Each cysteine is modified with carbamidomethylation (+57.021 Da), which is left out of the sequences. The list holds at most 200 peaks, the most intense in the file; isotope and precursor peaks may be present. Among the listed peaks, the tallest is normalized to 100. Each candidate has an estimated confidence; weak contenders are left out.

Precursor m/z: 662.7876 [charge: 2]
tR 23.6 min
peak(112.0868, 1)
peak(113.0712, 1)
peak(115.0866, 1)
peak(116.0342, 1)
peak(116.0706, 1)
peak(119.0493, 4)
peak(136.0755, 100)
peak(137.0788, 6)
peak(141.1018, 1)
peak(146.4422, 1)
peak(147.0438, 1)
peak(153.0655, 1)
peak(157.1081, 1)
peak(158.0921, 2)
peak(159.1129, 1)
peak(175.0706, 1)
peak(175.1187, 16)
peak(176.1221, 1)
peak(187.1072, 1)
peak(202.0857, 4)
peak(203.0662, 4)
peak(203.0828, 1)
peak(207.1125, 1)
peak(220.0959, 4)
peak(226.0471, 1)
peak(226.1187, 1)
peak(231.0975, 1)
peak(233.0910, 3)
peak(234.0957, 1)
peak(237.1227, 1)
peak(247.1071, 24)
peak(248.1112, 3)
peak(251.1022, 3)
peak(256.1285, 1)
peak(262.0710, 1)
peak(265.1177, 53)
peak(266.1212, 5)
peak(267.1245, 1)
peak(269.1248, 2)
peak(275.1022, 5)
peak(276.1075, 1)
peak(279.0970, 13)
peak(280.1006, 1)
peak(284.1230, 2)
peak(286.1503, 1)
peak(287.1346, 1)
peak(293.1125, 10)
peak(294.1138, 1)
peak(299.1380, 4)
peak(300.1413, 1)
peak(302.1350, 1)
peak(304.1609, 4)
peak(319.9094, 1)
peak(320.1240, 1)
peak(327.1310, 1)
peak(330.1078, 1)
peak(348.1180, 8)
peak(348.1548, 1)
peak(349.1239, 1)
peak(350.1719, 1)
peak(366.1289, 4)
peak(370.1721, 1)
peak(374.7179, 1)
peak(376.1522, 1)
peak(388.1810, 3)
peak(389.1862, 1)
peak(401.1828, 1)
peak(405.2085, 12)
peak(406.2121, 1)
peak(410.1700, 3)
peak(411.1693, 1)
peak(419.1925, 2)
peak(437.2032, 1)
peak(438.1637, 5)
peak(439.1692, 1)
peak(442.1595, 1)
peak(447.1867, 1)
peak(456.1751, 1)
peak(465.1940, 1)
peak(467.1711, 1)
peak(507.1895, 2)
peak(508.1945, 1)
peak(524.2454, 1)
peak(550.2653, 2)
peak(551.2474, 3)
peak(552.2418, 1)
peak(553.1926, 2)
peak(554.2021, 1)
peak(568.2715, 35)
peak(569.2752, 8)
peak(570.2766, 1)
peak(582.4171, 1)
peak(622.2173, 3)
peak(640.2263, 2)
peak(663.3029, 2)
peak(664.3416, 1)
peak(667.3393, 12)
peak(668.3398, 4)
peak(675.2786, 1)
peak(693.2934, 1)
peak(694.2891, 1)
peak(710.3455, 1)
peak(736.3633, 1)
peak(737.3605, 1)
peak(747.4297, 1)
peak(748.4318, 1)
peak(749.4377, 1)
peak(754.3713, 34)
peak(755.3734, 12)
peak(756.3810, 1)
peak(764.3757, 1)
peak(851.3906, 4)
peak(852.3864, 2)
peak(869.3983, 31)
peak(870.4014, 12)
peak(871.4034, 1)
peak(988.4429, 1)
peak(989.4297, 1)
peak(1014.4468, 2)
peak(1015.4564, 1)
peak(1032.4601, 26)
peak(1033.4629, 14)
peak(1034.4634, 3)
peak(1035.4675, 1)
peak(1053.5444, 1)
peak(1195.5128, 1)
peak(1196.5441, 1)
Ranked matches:
1. EYYDSVYTER [0.99]
Modifications: none | Elemental formula: C59H81N13O22 | Species: Homo sapiens | Precursor neutral mass: 1323.561 Da | Order taken from the database: E1-Y2
Annotated peaks: 175.1187 -> y1; 304.1609 -> y2; 405.2085 -> y3; 568.2715 -> y4; 667.3393 -> y5; 754.3713 -> y6; 869.3983 -> y7; 1032.4601 -> y8; 293.1125 -> b2; 456.1751 -> b3; 157.1081 -> y1-18; 158.0921 -> y1-17; 286.1503 -> y2-18; 287.1346 -> y2-17; 388.1810 -> y3-17; 550.2653 -> y4-18; 551.2474 -> y4-17; 736.3633 -> y6-18; 851.3906 -> y7-18; 1014.4468 -> y8-18; 275.1022 -> b2-18; 438.1637 -> b3-18; 553.1926 -> b4-18; 640.2263 -> b5-18; 265.1177 -> a2; 159.1129 -> internal SV-28; 175.0706 -> internal DS-28; 187.1072 -> internal SV; 203.0662 -> internal DS; 231.0975 -> internal TE; 251.1022 -> internal YD-28; 279.0970 -> internal YD; 284.1230 -> internal DSV-18; 299.1380 -> internal YY-28; 302.1350 -> internal DSV; 327.1310 -> internal YY; 348.1180 -> internal YDS-18; 350.1719 -> internal SVY; 366.1289 -> internal YDS; 442.1595 -> internal YYD; 465.1940 -> internal YDSV; 112.0868 -> R-17 immonium; 136.0755 -> Y immonium; 137.0788 -> Y immonium iso1; 176.1221 -> y1 iso1; 266.1212 -> a2 iso1; 267.1245 -> a2 iso2; 276.1075 -> b2-18 iso1; 280.1006 -> internal YD iso1; 294.1138 -> b2 iso1; 300.1413 -> internal YY-28 iso1; 349.1239 -> internal YDS-18 iso1; 389.1862 -> y3-17 iso1; 406.2121 -> y3 iso1; 439.1692 -> b3-18 iso1; 569.2752 -> y4 iso1; 570.2766 -> y4 iso2; 668.3398 -> y5 iso1; 737.3605 -> y6-18 iso1; 755.3734 -> y6 iso1; 756.3810 -> y6 iso2; 852.3864 -> y7-18 iso1; 870.4014 -> y7 iso1; 871.4034 -> y7 iso2; 1015.4564 -> y8-18 iso1; 1033.4629 -> y8 iso1; 1034.4634 -> y8 iso2; 1035.4675 -> y8 iso3

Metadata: The biological source of the sample is Homo sapiens. The method of fragmentation was HCD.